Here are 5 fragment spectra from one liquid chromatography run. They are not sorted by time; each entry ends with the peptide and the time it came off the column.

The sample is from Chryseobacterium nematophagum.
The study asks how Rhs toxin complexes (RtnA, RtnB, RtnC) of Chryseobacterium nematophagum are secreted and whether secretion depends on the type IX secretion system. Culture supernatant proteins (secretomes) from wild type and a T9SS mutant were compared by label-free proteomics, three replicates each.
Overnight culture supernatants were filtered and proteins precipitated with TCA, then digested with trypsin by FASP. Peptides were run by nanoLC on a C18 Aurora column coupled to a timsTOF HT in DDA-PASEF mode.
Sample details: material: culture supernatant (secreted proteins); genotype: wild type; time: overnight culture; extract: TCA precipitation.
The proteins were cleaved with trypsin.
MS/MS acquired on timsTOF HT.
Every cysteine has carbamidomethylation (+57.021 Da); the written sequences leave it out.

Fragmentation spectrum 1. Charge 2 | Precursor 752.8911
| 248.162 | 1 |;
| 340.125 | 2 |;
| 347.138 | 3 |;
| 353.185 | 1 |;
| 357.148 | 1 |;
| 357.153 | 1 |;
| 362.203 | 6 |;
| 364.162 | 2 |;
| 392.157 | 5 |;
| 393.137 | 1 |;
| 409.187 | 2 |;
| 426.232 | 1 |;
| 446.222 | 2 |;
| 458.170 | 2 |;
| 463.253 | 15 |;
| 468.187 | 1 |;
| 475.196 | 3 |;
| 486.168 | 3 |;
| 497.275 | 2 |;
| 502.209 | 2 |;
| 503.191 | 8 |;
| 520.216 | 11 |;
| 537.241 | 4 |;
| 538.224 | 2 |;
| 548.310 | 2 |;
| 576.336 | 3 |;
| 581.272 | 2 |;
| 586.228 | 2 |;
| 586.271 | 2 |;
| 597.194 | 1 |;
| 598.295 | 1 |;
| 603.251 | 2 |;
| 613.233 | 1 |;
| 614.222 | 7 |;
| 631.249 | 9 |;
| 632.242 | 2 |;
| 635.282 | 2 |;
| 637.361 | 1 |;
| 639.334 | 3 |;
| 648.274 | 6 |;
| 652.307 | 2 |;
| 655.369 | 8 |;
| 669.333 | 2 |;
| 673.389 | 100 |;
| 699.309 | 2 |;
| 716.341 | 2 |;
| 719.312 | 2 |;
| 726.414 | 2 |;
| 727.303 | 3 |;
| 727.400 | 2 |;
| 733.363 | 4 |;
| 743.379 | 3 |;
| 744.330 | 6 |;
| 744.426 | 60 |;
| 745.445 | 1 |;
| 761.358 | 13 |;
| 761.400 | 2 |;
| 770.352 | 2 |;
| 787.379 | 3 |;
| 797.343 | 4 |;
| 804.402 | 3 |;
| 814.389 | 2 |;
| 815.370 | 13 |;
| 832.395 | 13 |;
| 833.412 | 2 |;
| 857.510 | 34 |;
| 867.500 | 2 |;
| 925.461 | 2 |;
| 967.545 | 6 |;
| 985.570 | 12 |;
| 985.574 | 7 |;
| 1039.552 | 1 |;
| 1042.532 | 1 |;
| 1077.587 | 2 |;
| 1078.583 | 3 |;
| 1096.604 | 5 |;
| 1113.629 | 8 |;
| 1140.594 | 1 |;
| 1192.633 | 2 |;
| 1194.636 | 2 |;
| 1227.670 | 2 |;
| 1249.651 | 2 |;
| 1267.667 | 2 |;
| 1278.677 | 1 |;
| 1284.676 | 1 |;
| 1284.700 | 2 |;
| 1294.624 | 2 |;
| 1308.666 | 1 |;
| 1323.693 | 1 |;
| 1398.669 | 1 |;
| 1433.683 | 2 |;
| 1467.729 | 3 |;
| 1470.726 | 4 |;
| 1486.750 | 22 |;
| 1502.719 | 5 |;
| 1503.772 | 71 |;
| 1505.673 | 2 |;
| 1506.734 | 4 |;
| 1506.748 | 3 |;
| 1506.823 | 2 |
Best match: YGGNQQLAPITNTK
ID confidence: almost certain
Ion assignments: y6 673.389 | y7 744.426 | y8 857.510 | y4 463.253 | b8 832.395 | b8-NH3 815.370 | b7 761.358 | y9 985.570 | b5 520.216 | b6-NH3 631.249 | b5-NH3 503.191 | y10 1113.629 | b6 648.274 | y3 362.203 | b7-NH3 744.330 | y10-NH3 1096.604 | b4 392.157 | a7 733.363 | a8 804.402 | y5 576.336 | y7-NH3 727.400 | y11 1227.670 | y7-H2O 726.414 | y12 1284.700 | y10-H2O++ 548.310 | b5-H2O 502.209 | a4 364.162 | y4-NH3 446.222 | y12-NH3 1267.667 | b8-H2O 814.389 | y13-H2O 1323.693 | internal PITN 426.232 | y2 248.162 | b10 1042.532 | internal GGNQ 357.153
tR = 29.1 min

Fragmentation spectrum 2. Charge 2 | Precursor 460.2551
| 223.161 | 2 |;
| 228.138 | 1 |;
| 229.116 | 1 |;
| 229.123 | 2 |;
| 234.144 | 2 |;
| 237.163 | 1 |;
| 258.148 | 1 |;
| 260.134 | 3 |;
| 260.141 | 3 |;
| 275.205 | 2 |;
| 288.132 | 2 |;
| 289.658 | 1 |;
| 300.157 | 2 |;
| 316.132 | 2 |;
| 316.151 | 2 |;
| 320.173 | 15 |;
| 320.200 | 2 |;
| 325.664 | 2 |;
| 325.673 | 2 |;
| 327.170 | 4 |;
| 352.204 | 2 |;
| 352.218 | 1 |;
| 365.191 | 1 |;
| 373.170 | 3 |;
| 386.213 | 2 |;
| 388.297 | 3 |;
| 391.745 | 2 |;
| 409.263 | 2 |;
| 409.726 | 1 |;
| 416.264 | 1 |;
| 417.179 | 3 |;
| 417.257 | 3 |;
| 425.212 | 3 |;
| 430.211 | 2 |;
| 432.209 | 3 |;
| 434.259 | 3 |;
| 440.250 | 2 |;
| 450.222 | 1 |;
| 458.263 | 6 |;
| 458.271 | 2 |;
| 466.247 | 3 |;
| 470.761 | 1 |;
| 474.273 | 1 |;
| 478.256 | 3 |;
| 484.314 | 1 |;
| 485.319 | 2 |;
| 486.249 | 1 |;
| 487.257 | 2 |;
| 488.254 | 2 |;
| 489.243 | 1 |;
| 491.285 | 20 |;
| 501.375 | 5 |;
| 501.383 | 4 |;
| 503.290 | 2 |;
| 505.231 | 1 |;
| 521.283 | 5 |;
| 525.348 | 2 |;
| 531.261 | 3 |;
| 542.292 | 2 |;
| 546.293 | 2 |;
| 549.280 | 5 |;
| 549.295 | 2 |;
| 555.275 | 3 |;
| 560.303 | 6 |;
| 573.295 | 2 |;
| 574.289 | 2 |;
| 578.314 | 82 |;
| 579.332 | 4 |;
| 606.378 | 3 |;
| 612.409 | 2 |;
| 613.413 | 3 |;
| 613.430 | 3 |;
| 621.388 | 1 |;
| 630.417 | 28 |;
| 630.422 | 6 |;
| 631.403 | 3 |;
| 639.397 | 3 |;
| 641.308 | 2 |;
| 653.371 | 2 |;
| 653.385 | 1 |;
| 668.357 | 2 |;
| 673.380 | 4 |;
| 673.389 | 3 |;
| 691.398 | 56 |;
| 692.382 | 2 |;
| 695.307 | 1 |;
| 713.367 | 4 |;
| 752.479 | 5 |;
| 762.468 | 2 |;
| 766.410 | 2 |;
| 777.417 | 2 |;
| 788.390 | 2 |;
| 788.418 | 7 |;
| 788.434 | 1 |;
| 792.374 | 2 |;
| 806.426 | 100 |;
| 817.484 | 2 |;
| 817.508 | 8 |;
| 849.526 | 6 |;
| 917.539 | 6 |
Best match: IDISGLSSK
ID confidence: almost certain
Ion assignments: y8 806.426 | y6 578.314 | y7 691.398 | y5 491.285 | y8-H2O 788.418 | y6-H2O 560.303 | y4 434.259 | y7-H2O 673.389 | internal DISG 373.170 | y2 234.144 | internal DIS 316.151 | b7-H2O 668.357 | b2 229.116 | y6++ 289.658 | b5 486.249
tR = 32.3 min

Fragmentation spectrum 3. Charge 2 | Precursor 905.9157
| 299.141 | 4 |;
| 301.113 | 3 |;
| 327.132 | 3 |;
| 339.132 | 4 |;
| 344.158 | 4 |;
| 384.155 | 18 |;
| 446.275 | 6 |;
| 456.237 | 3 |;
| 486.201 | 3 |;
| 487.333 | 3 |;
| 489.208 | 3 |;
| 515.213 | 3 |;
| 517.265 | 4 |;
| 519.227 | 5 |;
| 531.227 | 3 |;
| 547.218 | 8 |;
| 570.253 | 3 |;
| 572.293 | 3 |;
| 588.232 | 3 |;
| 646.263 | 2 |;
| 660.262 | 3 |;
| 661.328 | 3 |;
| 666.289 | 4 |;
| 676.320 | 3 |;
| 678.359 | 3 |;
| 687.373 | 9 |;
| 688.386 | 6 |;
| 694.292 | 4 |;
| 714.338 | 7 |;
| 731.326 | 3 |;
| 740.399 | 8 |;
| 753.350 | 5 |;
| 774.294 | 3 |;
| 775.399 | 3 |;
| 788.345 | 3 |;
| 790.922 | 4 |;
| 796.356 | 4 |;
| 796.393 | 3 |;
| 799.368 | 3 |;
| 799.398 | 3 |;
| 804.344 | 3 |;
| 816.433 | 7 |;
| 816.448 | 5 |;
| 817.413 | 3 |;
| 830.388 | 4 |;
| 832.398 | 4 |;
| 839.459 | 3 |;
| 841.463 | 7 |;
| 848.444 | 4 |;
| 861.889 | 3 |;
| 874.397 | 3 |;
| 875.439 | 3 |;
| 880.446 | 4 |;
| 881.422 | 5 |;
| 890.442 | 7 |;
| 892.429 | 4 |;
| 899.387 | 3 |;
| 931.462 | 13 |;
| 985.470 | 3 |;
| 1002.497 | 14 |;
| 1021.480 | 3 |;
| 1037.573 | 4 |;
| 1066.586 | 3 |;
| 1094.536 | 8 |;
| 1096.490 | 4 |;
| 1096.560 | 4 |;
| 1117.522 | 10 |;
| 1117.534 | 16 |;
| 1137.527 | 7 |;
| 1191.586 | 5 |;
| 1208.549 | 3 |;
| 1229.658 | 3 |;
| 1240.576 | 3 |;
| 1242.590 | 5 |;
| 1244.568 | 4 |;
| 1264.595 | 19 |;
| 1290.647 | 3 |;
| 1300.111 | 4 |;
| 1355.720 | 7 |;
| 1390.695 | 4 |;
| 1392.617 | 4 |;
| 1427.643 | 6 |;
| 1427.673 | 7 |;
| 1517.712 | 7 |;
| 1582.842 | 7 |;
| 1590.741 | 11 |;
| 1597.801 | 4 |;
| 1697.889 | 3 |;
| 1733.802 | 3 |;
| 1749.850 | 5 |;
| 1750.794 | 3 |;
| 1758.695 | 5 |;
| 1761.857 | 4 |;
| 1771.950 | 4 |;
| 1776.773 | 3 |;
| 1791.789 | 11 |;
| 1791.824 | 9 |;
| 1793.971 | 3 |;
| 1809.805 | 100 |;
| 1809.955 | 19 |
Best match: GYYYFDADQNQWLK
ID confidence: almost certain
Ion assignments: y10 1264.595 | b3 384.155 | y8 1002.497 | y7 931.462 | y12 1590.741 | y9 1117.522 | b4 547.218 | y11 1427.673 | y6 816.433 | y11++ 714.338 | y3 446.275 | y5 688.386 | a4 519.227 | b5 694.292 | a5 666.289 | y6-NH3 799.398 | y8-NH3 985.470
tR = 45.6 min

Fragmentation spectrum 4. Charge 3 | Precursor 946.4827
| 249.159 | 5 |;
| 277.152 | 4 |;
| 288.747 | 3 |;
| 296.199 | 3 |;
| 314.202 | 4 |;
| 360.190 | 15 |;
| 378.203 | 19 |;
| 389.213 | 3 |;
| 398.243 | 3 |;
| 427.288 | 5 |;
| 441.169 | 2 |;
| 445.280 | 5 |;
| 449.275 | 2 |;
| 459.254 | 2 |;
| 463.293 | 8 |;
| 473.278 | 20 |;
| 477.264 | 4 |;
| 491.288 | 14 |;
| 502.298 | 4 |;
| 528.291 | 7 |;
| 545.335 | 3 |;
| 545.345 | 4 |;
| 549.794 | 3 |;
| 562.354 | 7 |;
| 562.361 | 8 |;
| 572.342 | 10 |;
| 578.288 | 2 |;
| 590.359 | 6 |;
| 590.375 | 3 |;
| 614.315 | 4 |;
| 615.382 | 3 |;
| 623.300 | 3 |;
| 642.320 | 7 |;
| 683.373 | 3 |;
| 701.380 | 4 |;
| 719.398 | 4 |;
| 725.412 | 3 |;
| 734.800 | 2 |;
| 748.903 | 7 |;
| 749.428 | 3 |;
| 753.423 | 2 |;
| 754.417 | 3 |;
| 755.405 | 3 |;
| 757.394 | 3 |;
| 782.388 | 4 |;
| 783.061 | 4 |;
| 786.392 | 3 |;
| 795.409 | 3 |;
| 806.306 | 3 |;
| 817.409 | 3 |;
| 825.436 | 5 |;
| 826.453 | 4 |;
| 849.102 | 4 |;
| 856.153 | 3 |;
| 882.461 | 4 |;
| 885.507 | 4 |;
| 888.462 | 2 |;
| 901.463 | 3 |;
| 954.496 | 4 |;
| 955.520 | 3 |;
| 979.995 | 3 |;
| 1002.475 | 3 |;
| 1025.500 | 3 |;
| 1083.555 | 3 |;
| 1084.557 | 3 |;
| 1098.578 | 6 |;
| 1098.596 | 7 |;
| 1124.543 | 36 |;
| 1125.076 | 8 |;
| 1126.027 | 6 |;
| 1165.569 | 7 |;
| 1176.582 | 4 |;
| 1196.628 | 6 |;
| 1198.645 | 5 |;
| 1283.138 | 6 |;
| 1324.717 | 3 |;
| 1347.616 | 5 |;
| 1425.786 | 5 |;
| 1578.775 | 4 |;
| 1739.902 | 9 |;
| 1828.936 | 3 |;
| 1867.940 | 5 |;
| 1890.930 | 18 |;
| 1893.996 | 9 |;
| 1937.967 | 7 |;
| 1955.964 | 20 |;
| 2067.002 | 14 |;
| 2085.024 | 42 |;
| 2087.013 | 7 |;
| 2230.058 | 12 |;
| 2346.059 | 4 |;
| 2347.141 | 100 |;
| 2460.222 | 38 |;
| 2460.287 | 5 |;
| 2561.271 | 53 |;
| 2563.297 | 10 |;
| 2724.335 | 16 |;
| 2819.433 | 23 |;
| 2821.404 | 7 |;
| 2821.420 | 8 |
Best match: LYTLVYESEENATKIEQALNFAYK
ID confidence: almost certain
Ion assignments: y20 2347.141 | y22 2561.271 | y18 2085.024 | y21 2460.222 | y19++ 1124.543 | y17 1955.964 | b4-H2O 473.278 | b3 378.203 | y23 2724.335 | b3-H2O 360.190 | b4 491.288 | y18-H2O 2067.002 | y19-H2O 2230.058 | b5-H2O 572.342 | y15 1739.902 | a4 463.293 | a5 562.361 | y5 642.320 | y17-H2O 1937.967 | y20-NH3++ 1165.569 | y13++ 748.903 | y4 528.291 | b19++ 1098.578 | y10 1196.628 | b5 590.359 | a2 249.159 | y12 1425.786 | y7 826.453 | b7 882.461 | y8 954.496 | b2 277.152 | y9 M+1 1084.557 | y11 1324.717 | y9 1083.555 | y6 755.405 | b6 753.423
tR = 61.1 min

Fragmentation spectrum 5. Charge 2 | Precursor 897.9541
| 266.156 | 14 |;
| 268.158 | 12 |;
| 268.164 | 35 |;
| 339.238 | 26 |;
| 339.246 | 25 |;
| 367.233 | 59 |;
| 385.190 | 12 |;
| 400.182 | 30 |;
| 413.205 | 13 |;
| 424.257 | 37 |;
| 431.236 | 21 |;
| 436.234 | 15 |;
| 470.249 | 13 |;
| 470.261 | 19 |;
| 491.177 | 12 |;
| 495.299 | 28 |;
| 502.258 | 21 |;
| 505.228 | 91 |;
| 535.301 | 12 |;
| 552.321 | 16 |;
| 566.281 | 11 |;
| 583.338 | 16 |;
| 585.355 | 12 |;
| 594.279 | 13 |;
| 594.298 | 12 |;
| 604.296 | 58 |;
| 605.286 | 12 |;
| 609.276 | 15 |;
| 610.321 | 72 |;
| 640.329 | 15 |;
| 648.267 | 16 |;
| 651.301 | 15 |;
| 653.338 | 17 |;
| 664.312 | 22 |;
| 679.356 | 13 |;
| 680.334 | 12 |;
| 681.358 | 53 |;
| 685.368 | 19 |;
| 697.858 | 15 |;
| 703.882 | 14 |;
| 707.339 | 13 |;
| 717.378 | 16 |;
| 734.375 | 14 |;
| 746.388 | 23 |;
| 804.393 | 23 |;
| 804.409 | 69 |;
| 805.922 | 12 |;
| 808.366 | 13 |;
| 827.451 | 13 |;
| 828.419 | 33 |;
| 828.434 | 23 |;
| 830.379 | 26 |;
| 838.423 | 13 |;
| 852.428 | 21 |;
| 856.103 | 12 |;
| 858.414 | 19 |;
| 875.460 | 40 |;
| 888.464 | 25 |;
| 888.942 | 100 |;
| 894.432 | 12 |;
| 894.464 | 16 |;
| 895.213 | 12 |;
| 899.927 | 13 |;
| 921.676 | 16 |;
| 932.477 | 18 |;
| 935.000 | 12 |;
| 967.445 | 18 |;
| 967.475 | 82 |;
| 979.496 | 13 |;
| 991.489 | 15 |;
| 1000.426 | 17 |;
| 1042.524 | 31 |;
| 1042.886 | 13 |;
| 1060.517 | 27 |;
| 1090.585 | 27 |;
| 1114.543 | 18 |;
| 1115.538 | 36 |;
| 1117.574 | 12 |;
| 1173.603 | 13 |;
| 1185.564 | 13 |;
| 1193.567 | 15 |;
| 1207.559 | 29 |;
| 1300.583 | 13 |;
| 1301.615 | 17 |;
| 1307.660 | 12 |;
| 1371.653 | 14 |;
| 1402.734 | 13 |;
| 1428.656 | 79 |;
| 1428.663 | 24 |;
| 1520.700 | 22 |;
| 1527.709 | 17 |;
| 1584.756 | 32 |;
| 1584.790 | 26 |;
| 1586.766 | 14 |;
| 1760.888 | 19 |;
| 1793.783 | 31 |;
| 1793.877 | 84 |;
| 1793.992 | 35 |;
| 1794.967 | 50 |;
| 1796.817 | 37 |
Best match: ALGVGPDAFYSLVDNEK
ID confidence: almost certain
Ion assignments: prec-H2O++ 888.942 | y4 505.228 | y8 967.475 | b7 610.321 | y7 804.409 | y5 604.296 | b8 681.358 | b9 828.419 | b6 495.299 | b11-H2O 1060.517 | y9 1114.543 | y6 717.378 | b10 991.489 | b12-H2O 1173.603 | y10 1185.564
tR = 59.2 min